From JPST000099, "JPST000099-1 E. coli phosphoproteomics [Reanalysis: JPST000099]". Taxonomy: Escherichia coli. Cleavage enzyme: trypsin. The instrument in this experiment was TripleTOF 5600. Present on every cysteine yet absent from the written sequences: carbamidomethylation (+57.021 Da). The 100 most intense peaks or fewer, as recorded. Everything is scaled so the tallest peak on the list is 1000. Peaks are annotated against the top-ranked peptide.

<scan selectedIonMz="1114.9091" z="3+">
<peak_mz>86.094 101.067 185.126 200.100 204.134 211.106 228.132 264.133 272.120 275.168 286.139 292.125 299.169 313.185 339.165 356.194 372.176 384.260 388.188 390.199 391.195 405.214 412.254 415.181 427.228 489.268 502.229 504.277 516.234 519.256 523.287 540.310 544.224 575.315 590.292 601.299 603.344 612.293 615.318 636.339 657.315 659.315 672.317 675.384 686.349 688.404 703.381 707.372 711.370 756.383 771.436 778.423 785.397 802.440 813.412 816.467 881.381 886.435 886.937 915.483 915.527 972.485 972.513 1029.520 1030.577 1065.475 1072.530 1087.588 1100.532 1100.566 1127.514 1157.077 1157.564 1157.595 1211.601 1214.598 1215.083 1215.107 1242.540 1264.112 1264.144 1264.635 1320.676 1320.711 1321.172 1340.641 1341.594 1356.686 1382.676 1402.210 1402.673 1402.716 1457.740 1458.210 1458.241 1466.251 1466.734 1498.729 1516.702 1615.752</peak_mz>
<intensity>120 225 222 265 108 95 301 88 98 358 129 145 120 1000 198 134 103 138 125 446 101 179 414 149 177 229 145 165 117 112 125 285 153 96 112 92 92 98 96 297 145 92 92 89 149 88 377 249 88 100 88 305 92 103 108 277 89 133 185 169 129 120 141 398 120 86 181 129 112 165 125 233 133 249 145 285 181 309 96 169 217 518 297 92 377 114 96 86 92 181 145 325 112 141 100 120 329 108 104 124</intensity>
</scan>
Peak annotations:
86.094 L/I immonium
185.126 b2
204.134 y2
275.168 y3
286.139 int. DGL
313.185 b3
356.194 int. QVQ
372.176 int. LEE
384.260 a4
390.199 y4
405.214 int. QYL
412.254 b4
415.181 int. DGLE
427.228 int. AQVQ
489.268 y5
519.256 int. QVQY
523.287 b5-NH3
540.310 b5
636.339 y6
675.384 a6
686.349 b6-NH3
703.381 b6
707.372 y7
778.423 y8
816.467 b7
886.435 y18++
886.937 y18++ iso1
915.483 y9
915.527 b8
972.485 y10
1029.520 y11
1030.577 b9
1087.588 b10
1100.532 y12
1157.077 y23++
1211.601 y13-NH3
1214.598 y24++
1215.107 y24++ iso1
1264.112 y25++
1320.676 y26++
1321.172 y26++ iso1
1356.686 y14
1402.210 y27++
1402.716 y27++ iso1
1457.740 y28-NH3++
1458.241 y28-NH3++ iso1
1466.251 y28++
1516.702 y15
1615.752 y16
Match: IAQVQYLVDGLEEIGVVCQQAGGHAAFVDAGK, 90%
Modifications: only the fixed ones
Monoisotopic mass: 3341.6714 Da
Intensity explained: 60%
Cleavages seen: 24 of 31
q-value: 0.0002
Protein match: Tryptophanase (tnaA, Q8XB34)
Residues: 335-366
Species: Escherichia coli
Measured neutral mass: 3341.705 Da
Order taken from the database: I1-A2, L11-I14, G15-V16, G31-K32